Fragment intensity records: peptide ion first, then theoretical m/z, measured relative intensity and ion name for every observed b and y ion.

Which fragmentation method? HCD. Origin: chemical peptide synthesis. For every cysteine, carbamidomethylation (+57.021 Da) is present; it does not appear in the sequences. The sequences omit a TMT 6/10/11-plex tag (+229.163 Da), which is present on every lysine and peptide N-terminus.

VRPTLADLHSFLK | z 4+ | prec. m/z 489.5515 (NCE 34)
mz 491.798 I 100 label b7^2, mz 548.340 I 48 label b8^2, mz 489.360 I 34 label y2, mz 376.276 I 21 label y1, mz 723.460 I 21 label y4
mz 440.593 I 16 label b10^3, mz 636.428 I 15 label y3, mz 411.582 I 11 label b9^3, mz 487.305 I 5 label y6^2, mz 430.763 I 4 label y5^2
mz 616.869 I 4 label b9^2, mz 982.588 I 3 label b7, mz 243.174 I 2 label b2^2, mz 489.615 I 2 label b11^3, mz 660.385 I 2 label b10^2
mz 1095.672 I 2 label b8, mz 434.284 I 1 label b6^2, mz 527.310 I 1 label b12^3

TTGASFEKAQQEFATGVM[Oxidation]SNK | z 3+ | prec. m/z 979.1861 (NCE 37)
mz 376.276 I 100 label y1, mz 868.965 I 64 label b12^2, mz 490.319 I 54 label y2, mz 577.351 I 54 label y3, mz 331.218 I 52 label b1
mz 923.467 I 50 label b7, mz 740.414 I 45 label b10^2, mz 804.443 I 44 label b11^2, mz 560.324 I 43 label b4, mz 640.866 I 41 label b8^2
mz 647.356 I 38 label b5, mz 942.499 I 34 label b13^2, mz 489.287 I 29 label b3, mz 676.385 I 28 label b9^2, mz 794.425 I 25 label b6
mz 432.266 I 24 label b2, mz 978.017 I 20 label b14^2, mz 1280.725 I 15 label b8, mz 1057.052 I 11 label b16^2, mz 1028.541 I 10 label b15^2
mz 880.476 I 8 label y6, mz 1351.762 I 8 label b9, mz 724.386 I 7 label y4, mz 1052.561 I 7 label y8, mz 1106.586 I 7 label b17^2
mz 1479.821 I 7 label b10, mz 1007.046 I 5 label y14^2, mz 981.524 I 4 label y7, mz 1736.922 I 4 label b12

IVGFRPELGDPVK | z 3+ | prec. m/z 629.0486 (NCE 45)
mz 572.397 I 100 label y3, mz 376.276 I 62 label y1, mz 343.254 I 39 label b1, mz 657.374 I 37 label b10^2, mz 499.344 I 33 label b3
mz 442.323 I 22 label b2, mz 475.344 I 18 label y2, mz 646.413 I 17 label b4, mz 1313.741 I 13 label b10, mz 1083.625 I 9 label y8
mz 401.760 I 8 label b5^2, mz 514.808 I 6 label b7^2, mz 744.445 I 6 label y5, mz 286.702 I 3 label y3^2, mz 802.514 I 3 label b5
mz 857.529 I 3 label y6, mz 599.861 I 2 label b9^2, mz 687.424 I 2 label y4, mz 705.901 I 2 label b11^2, mz 771.946 I 2 label y12^2
mz 986.572 I 2 label y7, mz 1028.609 I 2 label b7, mz 450.287 I 1 label b6^2

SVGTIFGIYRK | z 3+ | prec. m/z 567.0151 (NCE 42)
mz 574.340 I 100 label b4, mz 376.276 I 81 label y1, mz 687.424 I 61 label b5, mz 317.202 I 45 label b1, mz 891.514 I 40 label b7
mz 473.292 I 29 label b3, mz 642.387 I 24 label y9^2, mz 691.922 I 22 label y10^2, mz 416.271 I 20 label b2, mz 1012.614 I 19 label y6
mz 834.492 I 16 label b6, mz 865.546 I 14 label y5, mz 662.385 I 9 label b10^2, mz 1125.698 I 8 label y7, mz 1283.767 I 8 label y9
mz 433.276 I 7 label y5^2, mz 563.353 I 7 label y7^2, mz 1004.598 I 7 label b8, mz 506.811 I 6 label y6^2, mz 695.440 I 6 label y3
mz 348.224 I 5 label y3^2, mz 613.877 I 5 label y8^2, mz 532.377 I 4 label y2, mz 1167.661 I 4 label b9, mz 404.766 I 3 label y4^2
mz 1382.836 I 3 label y10

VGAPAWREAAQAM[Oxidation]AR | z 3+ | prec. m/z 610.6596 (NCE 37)
mz 719.394 I 100 label b12^2, mz 625.387 I 67 label b5, mz 457.297 I 60 label b3, mz 683.875 I 60 label b11^2, mz 175.119 I 50 label y1
mz 619.846 I 28 label b10^2, mz 484.287 I 21 label b7^2, mz 329.239 I 19 label b1, mz 246.156 I 18 label y2, mz 584.327 I 17 label b9^2
mz 792.911 I 14 label b13^2, mz 811.466 I 14 label b6, mz 386.260 I 12 label b2, mz 751.370 I 12 label y14^2, mz 734.361 I 11 label y7
mz 863.404 I 11 label y8, mz 828.430 I 10 label b14^2, mz 548.809 I 8 label b8^2, mz 592.287 I 6 label y5, mz 663.324 I 6 label y6
mz 464.229 I 4 label y4, mz 554.350 I 4 label b4, mz 687.341 I 4 label y12^2, mz 393.191 I 1 label y3, mz 722.859 I 1 label y13^2
mz 1238.684 I 1 label b10

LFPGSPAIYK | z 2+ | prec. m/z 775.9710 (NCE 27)
mz 490.323 I 100 label b2, mz 1061.619 I 70 label y8, mz 343.254 I 57 label b1, mz 820.513 I 30 label y5, mz 1208.688 I 26 label y9
mz 731.429 I 21 label b5, mz 604.847 I 20 label y9^2, mz 376.276 I 19 label y1, mz 539.339 I 18 label y2, mz 1012.603 I 8 label b8
mz 531.313 I 7 label y8^2, mz 652.423 I 6 label y3, mz 907.545 I 6 label y6, mz 1175.666 I 6 label b9, mz 964.567 I 5 label y7
mz 644.397 I 4 label b4, mz 899.519 I 4 label b7, mz 723.460 I 3 label y4, mz 410.760 I 2 label y5^2, mz 587.375 I 2 label b3

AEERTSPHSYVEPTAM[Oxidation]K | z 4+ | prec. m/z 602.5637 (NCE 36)
mz 808.399 I 100 label b12^2, mz 694.344 I 71 label b10^2, mz 376.276 I 59 label y1, mz 612.812 I 54 label b9^2, mz 743.878 I 54 label b11^2
mz 408.877 I 47 label b9^3, mz 396.728 I 42 label y5^2, mz 594.348 I 36 label y3, mz 523.311 I 31 label y2, mz 569.296 I 30 label b8^2
mz 379.867 I 25 label b8^3, mz 792.449 I 24 label y5, mz 539.269 I 23 label b12^3, mz 463.232 I 16 label b10^3, mz 262.159 I 11 label y2^2
mz 496.254 I 11 label b11^3, mz 430.250 I 10 label b2, mz 452.240 I 10 label b6^2, mz 297.678 I 6 label y3^2, mz 500.767 I 5 label b7^2
mz 571.620 I 5 label b13^3, mz 903.473 I 5 label b6, mz 301.207 I 3 label b1, mz 348.202 I 3 label y4^2, mz 592.315 I 3 label y8^2
mz 605.302 I 3 label b14^3, mz 921.491 I 3 label y6

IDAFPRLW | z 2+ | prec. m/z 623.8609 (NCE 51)
mz 458.281 I 100 label b2, mz 529.318 I 46 label b3, mz 676.387 I 15 label b4, mz 789.441 I 13 label y6, mz 205.097 I 10 label y1
mz 343.254 I 9 label b1, mz 571.335 I 7 label y4, mz 318.181 I 5 label y2, mz 474.282 I 5 label y3, mz 718.404 I 3 label y5
mz 465.274 I 2 label b6^2, mz 773.440 I 2 label b5, mz 904.468 I 2 label y7

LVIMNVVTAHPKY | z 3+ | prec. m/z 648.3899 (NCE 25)
mz 636.392 I 100 label y3, mz 654.389 I 58 label b10^2, mz 387.229 I 18 label y4^2, mz 773.451 I 13 label y4, mz 800.490 I 12 label b5
mz 473.271 I 10 label y6^2, mz 899.559 I 9 label b6, mz 945.536 I 7 label y6, mz 1170.712 I 7 label b9, mz 844.488 I 6 label y5
mz 422.748 I 5 label y5^2, mz 522.806 I 5 label y7^2, mz 343.254 I 4 label b1, mz 539.339 I 4 label y2, mz 998.627 I 4 label b7
mz 555.407 I 3 label b3, mz 686.447 I 3 label b4, mz 800.958 I 3 label y12^2, mz 318.700 I 2 label y3^2, mz 572.340 I 2 label y8^2
mz 629.361 I 2 label y9^2, mz 1044.604 I 2 label y7, mz 1099.675 I 2 label b8, mz 442.323 I 1 label b2, mz 751.424 I 1 label y11^2

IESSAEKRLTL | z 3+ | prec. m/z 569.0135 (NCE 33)
mz 430.300 I 100 label y5^2, mz 472.297 I 25 label b2, mz 617.372 I 25 label y9^2, mz 681.893 I 25 label y10^2, mz 846.441 I 25 label b6
mz 233.150 I 20 label y2, mz 343.254 I 20 label b1, mz 602.353 I 20 label b7^2, mz 646.361 I 15 label b4, mz 717.398 I 15 label b5
mz 132.102 I 5 label y1

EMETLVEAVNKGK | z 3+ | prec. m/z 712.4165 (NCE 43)
mz 359.213 I 100 label b1, mz 720.344 I 91 label b4, mz 833.428 I 77 label b5, mz 433.297 I 75 label y2, mz 619.296 I 70 label b3
mz 490.253 I 41 label b2, mz 932.496 I 38 label b6, mz 376.276 I 37 label y1, mz 1061.539 I 31 label b7, mz 537.855 I 27 label y6^2
mz 904.598 I 26 label y4, mz 452.803 I 22 label y4^2, mz 1132.576 I 19 label b8, mz 602.377 I 15 label y7^2, mz 1074.703 I 14 label y6
mz 502.337 I 13 label y5^2, mz 790.555 I 13 label y3, mz 1203.746 I 13 label y7, mz 651.911 I 11 label y8^2, mz 1003.666 I 11 label y5
mz 395.781 I 10 label y3^2, mz 758.977 I 7 label y10^2, mz 1231.644 I 7 label b9, mz 708.453 I 6 label y9^2, mz 1302.815 I 6 label y8
mz 823.498 I 5 label y11^2, mz 851.976 I 5 label b11^2, mz 880.487 I 3 label b12^2, mz 889.018 I 3 label y12^2

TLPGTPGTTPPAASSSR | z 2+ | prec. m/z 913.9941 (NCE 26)
mz 444.302 I 100 label b2, mz 1383.686 I 81 label y15, mz 1128.564 I 45 label y12, mz 699.424 I 42 label b5, mz 331.218 I 23 label b1
mz 772.395 I 21 label y8, mz 1055.593 I 18 label b9, mz 748.889 I 14 label y16^2, mz 692.347 I 11 label y15^2, mz 1496.770 I 10 label y16
mz 598.376 I 5 label b4, mz 1286.634 I 5 label y14, mz 873.442 I 4 label y9, mz 954.546 I 4 label b8, mz 175.119 I 3 label y1
mz 436.215 I 3 label y4, mz 564.786 I 3 label y12^2, mz 1229.612 I 3 label y13, mz 507.252 I 2 label y5, mz 541.355 I 2 label b3
mz 675.342 I 2 label y7, mz 974.490 I 2 label y10, mz 1391.773 I 2 label b13, mz 349.183 I 1 label y3, mz 853.498 I 1 label b7
mz 1320.736 I 1 label b12

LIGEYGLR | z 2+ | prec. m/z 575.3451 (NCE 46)
mz 175.119 I 100 label y1, mz 642.402 I 77 label b4, mz 343.254 I 72 label b1, mz 508.288 I 42 label y4, mz 513.360 I 38 label b3
mz 456.338 I 33 label b2, mz 694.352 I 18 label y6, mz 807.436 I 18 label y7, mz 862.487 I 18 label b6, mz 805.466 I 14 label b5
mz 345.224 I 10 label y3, mz 288.203 I 6 label y2